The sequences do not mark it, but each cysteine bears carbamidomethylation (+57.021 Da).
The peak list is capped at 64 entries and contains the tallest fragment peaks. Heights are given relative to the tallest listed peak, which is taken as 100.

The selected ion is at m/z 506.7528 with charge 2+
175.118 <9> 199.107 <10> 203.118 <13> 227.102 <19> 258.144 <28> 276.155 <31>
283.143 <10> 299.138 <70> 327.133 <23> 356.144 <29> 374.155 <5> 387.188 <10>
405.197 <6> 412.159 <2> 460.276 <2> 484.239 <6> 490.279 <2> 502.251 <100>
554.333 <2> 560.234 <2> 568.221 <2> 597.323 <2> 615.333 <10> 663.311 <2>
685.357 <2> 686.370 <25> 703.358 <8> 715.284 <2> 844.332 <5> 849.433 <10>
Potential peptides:
1. YYALPEEK (firm, 99%)
Modifications: none | Theoretical neutral mass: 1011.4913 Da | Precursor error: -0.3 ppm | Backbone bonds with an ion: 6 of 7 | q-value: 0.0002 | Neutral mass: 1011.491 Da
Interpreted peaks:
276.155 → y2
405.197 → y3
502.251 → y4
615.333 → y5
686.370 → y6
849.433 → y7
327.133 → b2
258.144 → y2-H2O
387.188 → y3-H2O
484.239 → y4-H2O
597.323 → y5-H2O
299.138 → a2
199.107 → internal-PE-CO
227.102 → internal-PE
356.144 → internal-PEE

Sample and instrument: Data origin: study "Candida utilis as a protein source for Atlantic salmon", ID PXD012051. The sample was sourced from Salmo salar. Sample details: material: blood plasma. Protein cleavage by trypsin. Spectra were acquired on Q Exactive.